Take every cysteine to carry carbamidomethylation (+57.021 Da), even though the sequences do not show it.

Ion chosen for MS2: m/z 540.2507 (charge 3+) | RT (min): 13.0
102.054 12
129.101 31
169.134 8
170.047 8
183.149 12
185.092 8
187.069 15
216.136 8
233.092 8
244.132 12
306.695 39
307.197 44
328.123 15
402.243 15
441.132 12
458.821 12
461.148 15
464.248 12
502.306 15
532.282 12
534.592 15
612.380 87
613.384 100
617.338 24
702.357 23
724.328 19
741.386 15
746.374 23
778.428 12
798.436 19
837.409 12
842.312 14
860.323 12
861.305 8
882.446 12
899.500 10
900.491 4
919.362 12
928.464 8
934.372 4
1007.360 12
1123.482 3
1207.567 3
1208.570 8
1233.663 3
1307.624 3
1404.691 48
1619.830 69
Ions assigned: 402.243 = y3 | 612.380 = y5 | 306.695 = y5(2+) | 798.436 = y7 | 899.500 = y8 | 1007.360 = b9 | 860.323 = b8-H2O | 861.305 = b8-NH3 | 102.054 = a1 | 233.092 = a2
Possible peptides: {"EMTDDQTGEPLVQR": "high"}
Elemental formula: C65H107N19O27S
Calculated mass: 1617.7305 Da
Explained intensity: 25%
Backbone bonds with an ion: 4 of 13
Neutral mass: 1617.730 Da
Stretches of unproven order: E1-Q6, G8-E9, P10-L11, V12-R14

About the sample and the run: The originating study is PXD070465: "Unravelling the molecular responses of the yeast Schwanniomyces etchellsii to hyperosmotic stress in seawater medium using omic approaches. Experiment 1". Conditions of this sample: organism: Schwanniomyces etchellsii; strain: CECT 11406; material: yeast cells. The digesting enzyme was trypsin. What were the spectra measured on? TripleTOF 6600+.